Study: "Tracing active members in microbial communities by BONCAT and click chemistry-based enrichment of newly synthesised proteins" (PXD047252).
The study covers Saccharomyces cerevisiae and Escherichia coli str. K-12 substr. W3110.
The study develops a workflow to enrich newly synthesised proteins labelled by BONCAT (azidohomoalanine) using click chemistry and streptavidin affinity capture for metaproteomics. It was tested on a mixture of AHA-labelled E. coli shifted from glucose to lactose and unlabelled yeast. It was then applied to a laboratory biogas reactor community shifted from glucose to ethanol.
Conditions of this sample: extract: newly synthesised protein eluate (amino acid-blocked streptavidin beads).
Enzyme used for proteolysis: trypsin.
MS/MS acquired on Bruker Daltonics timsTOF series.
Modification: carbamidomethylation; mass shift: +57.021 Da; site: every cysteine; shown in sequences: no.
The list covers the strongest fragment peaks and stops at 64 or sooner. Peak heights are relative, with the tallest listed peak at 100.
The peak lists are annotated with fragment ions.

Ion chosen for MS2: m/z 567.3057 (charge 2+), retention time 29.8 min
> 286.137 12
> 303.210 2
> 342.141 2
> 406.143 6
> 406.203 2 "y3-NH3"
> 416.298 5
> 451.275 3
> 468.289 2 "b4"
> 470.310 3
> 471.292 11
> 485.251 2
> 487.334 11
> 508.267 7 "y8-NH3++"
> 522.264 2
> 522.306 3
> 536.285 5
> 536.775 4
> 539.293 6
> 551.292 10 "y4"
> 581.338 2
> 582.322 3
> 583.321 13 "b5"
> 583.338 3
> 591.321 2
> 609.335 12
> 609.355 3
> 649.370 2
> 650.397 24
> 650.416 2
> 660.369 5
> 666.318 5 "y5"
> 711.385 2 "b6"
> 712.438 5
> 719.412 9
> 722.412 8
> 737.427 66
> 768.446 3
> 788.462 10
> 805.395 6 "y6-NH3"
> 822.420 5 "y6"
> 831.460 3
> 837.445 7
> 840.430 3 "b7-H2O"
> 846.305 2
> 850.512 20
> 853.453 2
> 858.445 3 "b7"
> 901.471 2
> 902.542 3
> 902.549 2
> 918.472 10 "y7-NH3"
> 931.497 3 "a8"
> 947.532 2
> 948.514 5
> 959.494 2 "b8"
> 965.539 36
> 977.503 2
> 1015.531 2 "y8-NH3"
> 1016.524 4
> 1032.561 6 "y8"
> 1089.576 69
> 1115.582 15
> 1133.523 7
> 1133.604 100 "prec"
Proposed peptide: TPLRDQFTR (very likely)
Mods: none | Theoretical neutral mass: 1132.5989 Da | Mass error: -1.8 ppm | Backbone bonds with an ion: 7 of 8 | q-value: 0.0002 | Protein: Beta-galactosidase (lacZ, Q8X685) | Protein's organism: Escherichia coli | Cleavage: one end was not made by the enzyme